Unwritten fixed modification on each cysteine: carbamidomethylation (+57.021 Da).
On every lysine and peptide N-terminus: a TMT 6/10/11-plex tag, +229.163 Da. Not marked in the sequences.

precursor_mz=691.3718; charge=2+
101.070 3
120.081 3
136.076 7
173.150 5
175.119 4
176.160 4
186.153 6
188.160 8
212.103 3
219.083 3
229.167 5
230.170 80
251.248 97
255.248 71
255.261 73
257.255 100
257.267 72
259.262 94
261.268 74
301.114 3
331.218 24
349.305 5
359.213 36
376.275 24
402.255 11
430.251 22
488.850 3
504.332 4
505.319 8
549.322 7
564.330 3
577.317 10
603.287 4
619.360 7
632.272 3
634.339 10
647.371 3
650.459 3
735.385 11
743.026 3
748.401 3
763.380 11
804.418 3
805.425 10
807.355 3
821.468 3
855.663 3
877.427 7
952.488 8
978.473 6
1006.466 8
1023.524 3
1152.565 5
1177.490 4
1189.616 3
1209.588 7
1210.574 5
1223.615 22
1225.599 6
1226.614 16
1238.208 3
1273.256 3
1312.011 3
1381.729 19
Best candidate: EAFGENEK
Reliability: secure
Modifications: only the fixed ones | Elemental formula: C55[13C]8H98N12[15N]2O20 | Theoretical neutral mass: 1380.7291 Da | Explained intensity: 30% | Backbone bonds with an ion: 7 of 7 | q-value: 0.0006 | Protein: Aspartate beta-hydroxylase (MGAL_10B069018, A0A8B6BDF7) | Organism: Mytilus galloprovincialis | Measured neutral mass: 1380.729 Da
Peaks accounted for:
- y1+, 376.275
- y2+, 505.319
- y3+, 619.360
- y4+, 748.401
- y5+, 805.425
- y6+, 952.488
- y7+, 1023.524
- b1+, 359.213
- b2+, 430.251
- b3+, 577.317
- b4+, 634.339
- b5+, 763.380
- b6+, 877.427
- b7+, 1006.466
- a1+, 331.218
- a2+, 402.255
- a3+, 549.322
- a5+, 735.385
- a7+, 978.473
- precursor+, 1381.729
- imm(F), 120.081
- cleaved tag, 230.170

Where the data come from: Sample: Mytilus galloprovincialis. Experimental condition: material: oocytes; multiplexed conditions: seawater control, DMSO 1.5 M, ethylene glycol 1.5 M, each cryoprotectant with flash freezing or monitored slow freezing; fraction: 2. The proteins underwent trypsin digestion. Which instrument? LTQ Orbitrap Elite.